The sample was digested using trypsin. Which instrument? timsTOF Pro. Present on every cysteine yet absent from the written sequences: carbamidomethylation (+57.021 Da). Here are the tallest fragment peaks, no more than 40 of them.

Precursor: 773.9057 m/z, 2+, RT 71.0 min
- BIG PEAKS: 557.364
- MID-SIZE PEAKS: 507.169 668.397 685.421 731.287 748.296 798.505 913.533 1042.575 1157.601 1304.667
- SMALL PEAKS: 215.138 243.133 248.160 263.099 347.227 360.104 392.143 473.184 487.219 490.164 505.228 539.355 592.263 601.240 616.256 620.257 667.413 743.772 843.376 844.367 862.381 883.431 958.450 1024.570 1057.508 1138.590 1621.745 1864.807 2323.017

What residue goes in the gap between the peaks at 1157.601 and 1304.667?
The step is 147.066; phenylalanine (F) has residue mass 147.068 and matches it.

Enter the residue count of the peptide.
Peptide length = 13 residues.

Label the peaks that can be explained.
248.160 -> y2, 347.227 -> y3, 557.364 -> y5, 685.421 -> y6, 798.505 -> y7, 913.533 -> y8, 1042.575 -> y9, 1157.601 -> y10, 1304.667 -> y11, 243.133 -> b2, 505.228 -> b4, 862.381 -> b7, 539.355 -> y5-H2O, 667.413 -> y6-H2O, 668.397 -> y6-NH3, 1024.570 -> y9-H2O, 487.219 -> b4-H2O, 616.256 -> b5-H2O, 731.287 -> b6-H2O, 844.367 -> b7-H2O, 215.138 -> a2, 263.099 -> internal FD, 360.104 -> internal DED, 392.143 -> internal FDE, 473.184 -> internal DEDI, 507.169 -> internal FDED

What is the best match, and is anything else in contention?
{"EIFDEDIQPLVTK": 0.99}

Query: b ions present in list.
b2, b4 and b7.

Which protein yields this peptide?
C3/C5 convertase (cfb, A0A8C7RYX2, Oncorhynchus mykiss), residues 425 to 437 (shared; other genes: 6).

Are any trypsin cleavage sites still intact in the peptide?
No missed sites.